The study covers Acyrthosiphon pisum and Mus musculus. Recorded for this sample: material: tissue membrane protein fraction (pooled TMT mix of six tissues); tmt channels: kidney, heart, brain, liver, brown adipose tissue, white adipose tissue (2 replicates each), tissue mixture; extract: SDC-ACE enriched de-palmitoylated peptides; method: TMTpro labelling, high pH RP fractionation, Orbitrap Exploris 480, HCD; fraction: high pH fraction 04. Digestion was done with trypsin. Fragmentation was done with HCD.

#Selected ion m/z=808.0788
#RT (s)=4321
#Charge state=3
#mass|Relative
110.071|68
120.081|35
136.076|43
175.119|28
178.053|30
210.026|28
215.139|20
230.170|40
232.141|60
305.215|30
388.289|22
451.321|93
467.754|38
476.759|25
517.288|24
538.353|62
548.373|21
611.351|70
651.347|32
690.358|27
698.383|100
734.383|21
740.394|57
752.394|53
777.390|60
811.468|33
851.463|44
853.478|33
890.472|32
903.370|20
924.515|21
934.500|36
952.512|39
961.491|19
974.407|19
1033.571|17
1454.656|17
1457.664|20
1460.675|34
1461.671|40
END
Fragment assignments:
451.321 → y1+
611.351 → y2+
777.390 → y11-H2O++
740.394 → y3+
752.394 → b5+
851.463 → b6+
952.512 → b7+
934.500 → b7-H2O+
853.478 → y4+
651.347 → b4+
305.215 → intact tag
924.515 → y5+
734.383 → b5-H2O+
1033.571 → b8-H2O+
First choice: (+304.21)-AGSMTVTVGETC(+57.02)ALEC(+57.02)K(+304.21)
Conf.: very high, 99%
Alternative assignments: none
PTMs: a TMTpro tag on the N-terminus, carbamidomethylation on C12, carbamidomethylation on C16 and a TMTpro tag on K17 | Formula: C88[13C]14H174N22[15N]4O34S3 | Calculated mass: 2421.2199 Da | Error: -2.2 ppm | Bonds covered: 9 of 16 | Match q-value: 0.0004 | Protein: Titin (Ttn, A2ASS6) | Location: 6598-6614 | Observed mass: 2421.215 Da